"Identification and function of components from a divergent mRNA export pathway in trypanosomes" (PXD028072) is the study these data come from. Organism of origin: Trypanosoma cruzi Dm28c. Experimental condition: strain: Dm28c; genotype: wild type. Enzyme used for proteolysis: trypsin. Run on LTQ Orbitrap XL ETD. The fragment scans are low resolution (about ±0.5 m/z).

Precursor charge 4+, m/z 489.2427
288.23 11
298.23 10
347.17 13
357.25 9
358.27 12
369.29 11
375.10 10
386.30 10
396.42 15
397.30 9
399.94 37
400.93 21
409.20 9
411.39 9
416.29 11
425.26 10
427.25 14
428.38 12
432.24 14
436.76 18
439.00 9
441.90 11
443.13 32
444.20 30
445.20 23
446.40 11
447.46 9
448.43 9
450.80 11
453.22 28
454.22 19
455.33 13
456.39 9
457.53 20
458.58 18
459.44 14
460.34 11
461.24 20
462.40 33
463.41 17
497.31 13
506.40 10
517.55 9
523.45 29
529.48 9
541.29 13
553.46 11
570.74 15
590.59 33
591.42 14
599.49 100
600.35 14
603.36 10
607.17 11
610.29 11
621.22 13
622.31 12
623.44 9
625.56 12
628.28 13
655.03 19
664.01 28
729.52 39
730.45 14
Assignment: SPIAQMEGGVHSLHSFEK
Match probability: 0.95
Calculated monoisotopic mass: 1952.9414 Da
Mass error: +0.1 ppm
Share of listed intensity explained: 29%
Bond coverage: 5 of 17
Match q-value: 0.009
Neutral mass: 1952.942 Da
Assigned peaks: 599.49 y11(2+) | 399.94 y11(3+) | 664.01 y12(2+) | 443.13 y12(3+) | 729.52 y13(2+) | 298.23 b3 | 369.29 b4 | 497.31 b5 | 628.28 b6 | 590.59 y16(3+) or y11-H2O(2+)